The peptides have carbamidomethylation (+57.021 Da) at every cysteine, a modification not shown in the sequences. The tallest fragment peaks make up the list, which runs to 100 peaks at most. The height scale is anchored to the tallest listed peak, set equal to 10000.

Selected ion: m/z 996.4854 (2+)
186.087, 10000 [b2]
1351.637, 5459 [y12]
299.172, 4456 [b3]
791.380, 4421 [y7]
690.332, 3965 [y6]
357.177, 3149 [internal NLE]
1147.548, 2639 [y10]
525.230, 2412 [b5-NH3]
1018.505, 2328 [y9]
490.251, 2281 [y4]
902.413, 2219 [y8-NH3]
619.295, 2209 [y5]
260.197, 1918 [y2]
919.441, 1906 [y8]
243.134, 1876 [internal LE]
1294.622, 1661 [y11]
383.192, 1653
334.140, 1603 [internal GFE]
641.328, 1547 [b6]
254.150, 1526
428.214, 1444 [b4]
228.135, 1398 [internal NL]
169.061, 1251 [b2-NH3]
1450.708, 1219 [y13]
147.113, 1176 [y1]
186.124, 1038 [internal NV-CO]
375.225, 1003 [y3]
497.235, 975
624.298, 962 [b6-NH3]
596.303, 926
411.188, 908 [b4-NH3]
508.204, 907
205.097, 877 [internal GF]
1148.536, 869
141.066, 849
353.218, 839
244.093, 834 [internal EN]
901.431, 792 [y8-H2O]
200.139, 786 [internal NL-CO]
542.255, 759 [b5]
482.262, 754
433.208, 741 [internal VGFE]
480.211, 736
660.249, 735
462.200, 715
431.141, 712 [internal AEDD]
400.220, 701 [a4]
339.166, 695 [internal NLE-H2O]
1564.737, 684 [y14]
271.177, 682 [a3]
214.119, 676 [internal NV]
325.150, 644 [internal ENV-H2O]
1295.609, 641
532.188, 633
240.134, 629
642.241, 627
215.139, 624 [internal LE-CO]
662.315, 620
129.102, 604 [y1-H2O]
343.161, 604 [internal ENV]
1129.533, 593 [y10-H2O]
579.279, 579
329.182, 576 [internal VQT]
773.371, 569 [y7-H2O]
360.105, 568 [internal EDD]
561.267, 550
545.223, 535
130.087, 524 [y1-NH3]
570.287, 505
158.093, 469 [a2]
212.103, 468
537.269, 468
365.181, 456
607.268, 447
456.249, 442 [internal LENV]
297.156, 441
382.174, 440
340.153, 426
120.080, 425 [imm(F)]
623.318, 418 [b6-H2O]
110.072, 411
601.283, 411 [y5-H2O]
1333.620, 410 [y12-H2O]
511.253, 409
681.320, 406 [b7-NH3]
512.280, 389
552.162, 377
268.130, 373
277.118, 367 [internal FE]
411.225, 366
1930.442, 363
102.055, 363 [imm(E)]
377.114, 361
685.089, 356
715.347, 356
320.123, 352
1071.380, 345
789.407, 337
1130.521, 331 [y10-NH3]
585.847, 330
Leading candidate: ANLENVGFEVQTAEDDLK, probability 99%
Calculated mass: 1990.9484 Da; Mass error: +4.0 ppm; Share of listed intensity explained: 77%; From protein: Complement component C6 (C6, P13671); Protein positions: 234-251; Organism: Homo sapiens; Residues whose order the peaks leave open: A1-N2

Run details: Derived from Homo sapiens. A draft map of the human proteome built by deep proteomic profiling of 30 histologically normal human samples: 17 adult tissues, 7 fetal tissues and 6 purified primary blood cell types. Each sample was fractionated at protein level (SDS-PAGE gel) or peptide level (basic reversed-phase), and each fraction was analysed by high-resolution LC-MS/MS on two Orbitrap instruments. Experimental condition: clinical group: histologically normal; time: adult; material: kidney; extract: basic reversed-phase peptide fractionation; method: basic reversed-phase fractionation, LTQ Orbitrap Velos; fraction: 17. Acquired with HCD fragmentation.